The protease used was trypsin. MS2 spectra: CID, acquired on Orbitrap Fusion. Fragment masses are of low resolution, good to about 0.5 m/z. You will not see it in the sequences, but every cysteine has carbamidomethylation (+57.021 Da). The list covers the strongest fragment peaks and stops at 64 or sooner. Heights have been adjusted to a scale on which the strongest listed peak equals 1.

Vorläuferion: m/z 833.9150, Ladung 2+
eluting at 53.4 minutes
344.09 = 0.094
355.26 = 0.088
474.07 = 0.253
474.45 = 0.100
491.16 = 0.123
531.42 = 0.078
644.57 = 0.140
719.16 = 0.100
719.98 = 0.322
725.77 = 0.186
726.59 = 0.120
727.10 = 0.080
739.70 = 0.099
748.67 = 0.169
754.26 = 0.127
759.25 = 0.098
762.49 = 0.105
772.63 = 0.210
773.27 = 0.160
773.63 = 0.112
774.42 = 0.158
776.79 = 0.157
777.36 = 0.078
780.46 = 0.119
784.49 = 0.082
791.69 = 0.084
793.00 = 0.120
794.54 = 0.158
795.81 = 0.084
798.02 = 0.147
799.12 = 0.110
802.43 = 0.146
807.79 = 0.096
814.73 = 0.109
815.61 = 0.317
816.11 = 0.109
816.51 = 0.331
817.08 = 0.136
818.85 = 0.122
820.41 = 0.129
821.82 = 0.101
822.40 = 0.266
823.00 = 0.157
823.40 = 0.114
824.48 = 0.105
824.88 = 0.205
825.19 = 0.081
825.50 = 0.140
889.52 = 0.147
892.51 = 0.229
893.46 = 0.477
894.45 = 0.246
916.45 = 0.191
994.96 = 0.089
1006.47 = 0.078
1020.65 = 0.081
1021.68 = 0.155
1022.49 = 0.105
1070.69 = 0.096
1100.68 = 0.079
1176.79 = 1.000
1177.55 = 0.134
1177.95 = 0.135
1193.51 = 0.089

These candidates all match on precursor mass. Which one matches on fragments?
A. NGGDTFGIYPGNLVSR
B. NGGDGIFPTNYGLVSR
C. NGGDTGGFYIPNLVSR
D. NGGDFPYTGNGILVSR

Answer D: NGGDFPYTGNGILVSR.

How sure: confident, 99%
Assigned peaks: 1176.79 [y11]; 719.98 [y13^2+]; 815.61 [y8]; 824.88 [precursor-H2O^2+]; 748.67 [y14^2+]; 644.57 [y6]; 491.16 [b5]; 474.45 [y4]; 344.09 [b4]; 1006.47 [b10-NH3]; 777.36 [y15^2+]; 531.42 [y10-H2O^2+]